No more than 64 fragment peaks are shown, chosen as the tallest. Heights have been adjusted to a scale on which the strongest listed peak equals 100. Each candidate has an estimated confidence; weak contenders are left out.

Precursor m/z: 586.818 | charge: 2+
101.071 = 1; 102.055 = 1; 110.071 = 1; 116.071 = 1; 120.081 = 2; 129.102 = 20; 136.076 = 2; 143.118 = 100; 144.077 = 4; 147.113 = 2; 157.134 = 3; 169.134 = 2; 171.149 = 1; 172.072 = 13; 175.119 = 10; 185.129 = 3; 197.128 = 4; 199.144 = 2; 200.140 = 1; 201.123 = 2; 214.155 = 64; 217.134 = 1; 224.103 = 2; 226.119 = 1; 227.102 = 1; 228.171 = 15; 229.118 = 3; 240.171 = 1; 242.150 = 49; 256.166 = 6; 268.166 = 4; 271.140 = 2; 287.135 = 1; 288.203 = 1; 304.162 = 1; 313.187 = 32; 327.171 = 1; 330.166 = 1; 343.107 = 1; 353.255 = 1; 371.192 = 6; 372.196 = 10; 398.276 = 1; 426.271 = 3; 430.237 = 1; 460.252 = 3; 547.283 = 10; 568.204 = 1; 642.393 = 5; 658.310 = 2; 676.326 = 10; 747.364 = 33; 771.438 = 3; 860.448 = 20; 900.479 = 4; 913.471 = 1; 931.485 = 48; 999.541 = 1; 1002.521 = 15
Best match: [+57.0215]-LAAIAESGVER [fair]
Neutral mass: 1171.621 Da
Explained peaks: 102.055: imm(E) | 143.118: a1 | 157.134: int. AI-CO | 175.119: y1 | 185.129: int. AI | 201.123: int. VE-CO | 214.155: a2 | 229.118: int. VE | 242.150: b2 | 256.166: int. AAI | 287.135: y2-NH3 | 304.162: y2 | 313.187: b3 | 398.276: a4 | 426.271: b4 | 460.252: y4 | 547.283: y5 | 658.310: y6-H2O | 676.326: y6 | 747.364: y7 | 860.448: y8 | 913.471: y9-H2O | 931.485: y9 | 1002.521: y10

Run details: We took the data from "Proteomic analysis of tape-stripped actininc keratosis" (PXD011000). The sample derives from Homo sapiens. Sample conditions: material: skin stratum corneum (tape strip); clinical group: actinic keratosis lesion. Digestion enzyme: trypsin. Precursors were fragmented using HCD; instrument: Q Exactive.